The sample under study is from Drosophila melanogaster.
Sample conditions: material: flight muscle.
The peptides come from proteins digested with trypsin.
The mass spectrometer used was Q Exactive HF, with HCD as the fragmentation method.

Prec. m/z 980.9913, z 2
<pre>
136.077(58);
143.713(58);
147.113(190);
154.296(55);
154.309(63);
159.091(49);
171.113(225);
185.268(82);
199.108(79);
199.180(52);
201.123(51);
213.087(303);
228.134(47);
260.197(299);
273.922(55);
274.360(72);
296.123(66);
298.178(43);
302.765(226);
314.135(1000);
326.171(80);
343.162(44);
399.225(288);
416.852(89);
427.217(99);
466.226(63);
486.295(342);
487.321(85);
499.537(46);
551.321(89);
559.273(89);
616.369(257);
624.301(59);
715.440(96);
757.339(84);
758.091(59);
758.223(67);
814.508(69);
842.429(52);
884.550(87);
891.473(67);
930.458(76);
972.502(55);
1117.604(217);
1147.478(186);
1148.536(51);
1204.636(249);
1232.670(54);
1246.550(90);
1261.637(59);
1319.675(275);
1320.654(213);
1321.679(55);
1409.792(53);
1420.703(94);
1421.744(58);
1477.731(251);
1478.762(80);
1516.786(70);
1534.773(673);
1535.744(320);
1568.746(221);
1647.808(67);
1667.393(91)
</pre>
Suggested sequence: TPDIGGTN[Deamidated]SSTDVVENILK [secure, 99%]
Modified residues: deamidation on N8
Elemental formula: C82H137N21O34
Calculated monoisotopic mass: 1959.9637 Da
Share of listed intensity explained: 63%
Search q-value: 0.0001
Residues the ladder does not order: S10-D12, N16-I17
Ion assignments:
m/z 147.113: y_1
m/z 171.113: a_2
m/z 199.108: b_2
m/z 213.087: internal-PD
m/z 228.134: internal-NI
m/z 260.197: y_2
m/z 296.123: b_3-18
m/z 314.135: b_3
m/z 326.171: internal-PDI
m/z 343.162: internal-VEN
m/z 399.225: a_4
m/z 427.217: b_4
m/z 466.226: b_5-18
m/z 487.321: y_4
m/z 616.369: y_5
m/z 624.301: b_7-18
m/z 715.440: y_6
m/z 757.339: b_8
m/z 814.508: y_7
m/z 930.458: y_18^2
m/z 1117.604: y_10
m/z 1147.478: b_12
m/z 1204.636: y_11
m/z 1246.550: b_13
m/z 1319.675: y_12
m/z 1420.703: y_13
m/z 1477.731: y_14
m/z 1534.773: y_15